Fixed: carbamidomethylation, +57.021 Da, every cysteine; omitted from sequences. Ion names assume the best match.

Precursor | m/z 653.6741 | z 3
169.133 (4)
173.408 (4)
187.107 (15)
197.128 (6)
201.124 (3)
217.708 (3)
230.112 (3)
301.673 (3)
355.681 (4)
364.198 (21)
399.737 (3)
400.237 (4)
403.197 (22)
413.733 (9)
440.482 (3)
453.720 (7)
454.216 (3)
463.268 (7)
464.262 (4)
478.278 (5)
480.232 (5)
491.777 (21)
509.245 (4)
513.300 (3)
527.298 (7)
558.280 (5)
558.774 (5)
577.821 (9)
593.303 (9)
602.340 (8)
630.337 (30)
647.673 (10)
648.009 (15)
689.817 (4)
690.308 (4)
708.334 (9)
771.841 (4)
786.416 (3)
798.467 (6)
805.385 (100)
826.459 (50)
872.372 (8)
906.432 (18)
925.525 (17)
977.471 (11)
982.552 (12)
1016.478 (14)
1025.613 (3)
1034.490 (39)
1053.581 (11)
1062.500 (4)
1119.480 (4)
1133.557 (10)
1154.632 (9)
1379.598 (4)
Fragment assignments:
y4: 464.262
y5 +E: 593.303
y6 +D: 708.334
y7 +P: 805.385
y7^2: 403.197
y8 +T: 906.432
y8^2: 453.720
y9 +A: 977.471
y10 +G: 1034.490
y11 +V: 1133.557
b5: 630.337
b6^2 +P: 364.198
b7 +V: 826.459
b7^2: 413.733
b8 +V: 925.525
b8^2: 463.268
b9 +G: 982.552
b9^2: 491.777
b10 +A: 1053.581
b10^2: 527.298
b11 +T: 1154.632
b11^2: 577.821
y9-H2O^2: 480.232
y10-H2O: 1016.478
y11-H2O^2: 558.280
y11-NH3^2: 558.774
b6-NH3^2: 355.681
a5: 602.340
a7: 798.467
precursor-H2O^3: 647.673
internal VP-CO: 169.133
internal VP: 197.128
internal GAT: 230.112
precursor-H2O^3 iso1: 648.009
Peptide call: YRPNVPVVGATPDEFAAR 0.99
Modifications: none | Theoretical neutral mass: 1958.0010 Da | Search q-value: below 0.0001 | Source protein: Pyruvate kinase (pyk, A0A0D8FYA1) | Neutral mass: 1958.000 Da | Order taken from the database: Y1-V5, F15-R18

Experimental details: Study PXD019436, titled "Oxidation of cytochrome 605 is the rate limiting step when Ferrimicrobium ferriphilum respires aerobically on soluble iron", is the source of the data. Taxonomy: Ferrimicrobium acidiphilum DSM 19497. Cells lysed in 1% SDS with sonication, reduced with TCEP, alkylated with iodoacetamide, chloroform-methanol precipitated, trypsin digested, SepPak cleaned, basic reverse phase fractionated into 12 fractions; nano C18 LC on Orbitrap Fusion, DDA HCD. Experimental condition: strain: DSM 19497; material: cells. Enzyme used for proteolysis: trypsin. Spectra were recorded on Orbitrap Fusion using HCD fragmentation.